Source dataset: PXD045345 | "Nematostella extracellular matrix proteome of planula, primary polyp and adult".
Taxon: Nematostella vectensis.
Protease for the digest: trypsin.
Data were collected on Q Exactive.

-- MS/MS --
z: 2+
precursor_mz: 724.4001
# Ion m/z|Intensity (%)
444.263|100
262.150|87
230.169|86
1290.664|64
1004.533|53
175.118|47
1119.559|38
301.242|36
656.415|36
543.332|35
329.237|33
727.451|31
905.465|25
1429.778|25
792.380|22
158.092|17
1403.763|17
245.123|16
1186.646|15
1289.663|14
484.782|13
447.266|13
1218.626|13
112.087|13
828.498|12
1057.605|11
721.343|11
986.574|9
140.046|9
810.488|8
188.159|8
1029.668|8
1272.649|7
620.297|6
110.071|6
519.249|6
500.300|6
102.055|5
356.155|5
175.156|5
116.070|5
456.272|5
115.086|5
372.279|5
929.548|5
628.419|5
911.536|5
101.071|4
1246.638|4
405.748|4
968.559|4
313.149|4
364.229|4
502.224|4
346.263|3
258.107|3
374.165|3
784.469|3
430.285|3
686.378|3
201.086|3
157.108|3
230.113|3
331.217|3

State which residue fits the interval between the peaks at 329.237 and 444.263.
The gap comes to 115.026. The residue that fits is aspartate (D), residue mass 115.027.

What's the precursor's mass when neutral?
The m/z less the proton mass (1.00728), all multiplied by 2, is 1446.786 Da.

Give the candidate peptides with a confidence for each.
[+229.1629]-VDVLATTGAESR
Match confidence: secure

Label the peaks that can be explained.
y1 +R at 175.118 | y2 +S at 262.150 | y5 +GAE at 519.249 | y6 +T at 620.297 | y7 +T at 721.343 | y8 +A at 792.380 | y9 +L at 905.465 | y10 +V at 1004.533 | y11 +D at 1119.559 | b1 +[+229.1629]-V at 329.237 | b2 +D at 444.263 | b3 +V at 543.332 | b4 +L at 656.415 | b5 +A at 727.451 | b6 +T at 828.498 | b7 +T at 929.548 | b8 +G at 986.574 | b9 +A at 1057.605 | b10 +E at 1186.646 | y1-H2O at 157.108 | y1-NH3 at 158.092 | y2-NH3 at 245.123 | y3-NH3 at 374.165 | y5-NH3 at 502.224 | b6-H2O at 810.488 | b7-H2O at 911.536 | b8-H2O at 968.559 | a1 at 301.242 | a4 at 628.419 | internal AE at 201.086 | internal TGA at 230.113 | internal GAE at 258.107 | immonium E at 102.055 | immonium R-NH3 at 112.087 | whole tag at 230.169

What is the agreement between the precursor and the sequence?
The expected m/z is 724.4013, making the error -1.7 ppm.

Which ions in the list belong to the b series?
b1, b2, b3, b4, b5, b6, b7, b8, b9 and b10.

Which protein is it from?
DOMON domain-containing protein (NEMVEDRAFT_v1g203479, A7RX71), residues 184 to 195.

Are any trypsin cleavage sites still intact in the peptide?
No missed sites.